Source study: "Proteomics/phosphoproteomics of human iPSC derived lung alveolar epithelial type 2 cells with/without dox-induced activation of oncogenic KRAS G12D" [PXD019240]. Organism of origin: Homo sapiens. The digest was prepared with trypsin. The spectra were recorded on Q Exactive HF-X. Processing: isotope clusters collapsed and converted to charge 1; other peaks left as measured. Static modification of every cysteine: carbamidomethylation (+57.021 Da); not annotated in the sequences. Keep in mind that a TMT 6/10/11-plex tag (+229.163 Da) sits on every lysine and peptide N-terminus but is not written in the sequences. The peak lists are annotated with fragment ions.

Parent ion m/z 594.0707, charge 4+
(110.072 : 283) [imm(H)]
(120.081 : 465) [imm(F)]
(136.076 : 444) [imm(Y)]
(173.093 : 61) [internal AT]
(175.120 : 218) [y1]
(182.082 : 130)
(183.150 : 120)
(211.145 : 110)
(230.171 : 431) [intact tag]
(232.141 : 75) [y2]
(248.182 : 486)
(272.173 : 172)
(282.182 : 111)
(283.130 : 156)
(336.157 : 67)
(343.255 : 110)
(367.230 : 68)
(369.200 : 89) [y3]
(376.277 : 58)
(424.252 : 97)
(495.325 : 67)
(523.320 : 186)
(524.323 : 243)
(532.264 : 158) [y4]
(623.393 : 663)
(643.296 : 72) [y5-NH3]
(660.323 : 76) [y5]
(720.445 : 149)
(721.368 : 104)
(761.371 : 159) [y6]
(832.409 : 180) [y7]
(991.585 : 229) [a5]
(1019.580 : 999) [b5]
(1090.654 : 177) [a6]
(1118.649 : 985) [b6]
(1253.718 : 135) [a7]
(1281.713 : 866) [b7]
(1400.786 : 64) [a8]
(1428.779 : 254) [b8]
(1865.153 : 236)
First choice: KESSEVYFLATQYHGR
Assignment confidence: 99%
Alternative assignments: none
Modified residues: only the fixed ones; Formula: C102[13C]8H167N25[15N]2O31; Theoretical neutral mass: 2372.2530 Da; Explained intensity: 66%; Bond coverage: 11 of 15; Protein: rRNA methyltransferase 2, mitochondrial (MRM2, Q9UI43); Position in protein: 225-240; Protein's organism: Homo sapiens; Measured neutral mass: 2372.254 Da